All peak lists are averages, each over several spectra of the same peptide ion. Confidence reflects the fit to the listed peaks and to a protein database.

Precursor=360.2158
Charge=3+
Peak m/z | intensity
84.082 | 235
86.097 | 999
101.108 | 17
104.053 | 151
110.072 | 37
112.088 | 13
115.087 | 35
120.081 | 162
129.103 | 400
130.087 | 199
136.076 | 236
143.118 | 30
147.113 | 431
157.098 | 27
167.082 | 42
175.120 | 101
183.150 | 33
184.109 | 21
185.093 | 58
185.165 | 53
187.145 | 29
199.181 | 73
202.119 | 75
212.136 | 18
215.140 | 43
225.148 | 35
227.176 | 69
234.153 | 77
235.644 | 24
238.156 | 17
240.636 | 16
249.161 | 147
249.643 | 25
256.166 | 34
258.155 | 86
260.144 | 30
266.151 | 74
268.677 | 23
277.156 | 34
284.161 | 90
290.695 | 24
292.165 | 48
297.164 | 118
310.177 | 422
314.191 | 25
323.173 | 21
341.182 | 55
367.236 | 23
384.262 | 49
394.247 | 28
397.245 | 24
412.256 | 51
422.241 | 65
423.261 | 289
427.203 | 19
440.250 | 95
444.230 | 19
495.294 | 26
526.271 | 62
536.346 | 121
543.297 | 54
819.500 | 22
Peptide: MKPSVILYK
Probability correct: 0.99
Theoretical neutral mass: 1077.6256 Da; Intensity explained: 75%; Bonds covered: 6 of 8; Protein's organism: Escherichia coli
Fragment ions: 84.082 [imm K-NH3] | 86.097 [imm L/I] | 101.108 [imm K] | 104.053 [imm M] | 129.103 [y1-H2O] | 130.087 [y1-NH3] | 136.076 [imm Y] | 147.113 [y1] | 157.098 [int(PS-CO)] | 167.082 [int(PS-H2O)] | 185.093 [int(PS)] | 199.181 [int(IL-CO)] | 212.136 [y3^2] | 227.176 [int(IL)] | 249.161 [int(LY-CO)] | 260.144 [b2] | 266.151 [int(PSV-H2O)] | 268.677 [y4^2] | 277.156 [int(LY)] | 284.161 [int(PSV)] | 292.165 [y2-H2O] | 310.177 [y2] | 397.245 [int(PSVI)] | 412.256 [int(KPSV)] | 423.261 [y3] | 427.203 [b4-NH3] | 444.230 [b4] | 526.271 [b5-NH3] | 536.346 [y4] | 543.297 [b5] | 819.500 [y7]

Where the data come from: Organism: Escherichia coli. The experiment used HCD for fragmentation.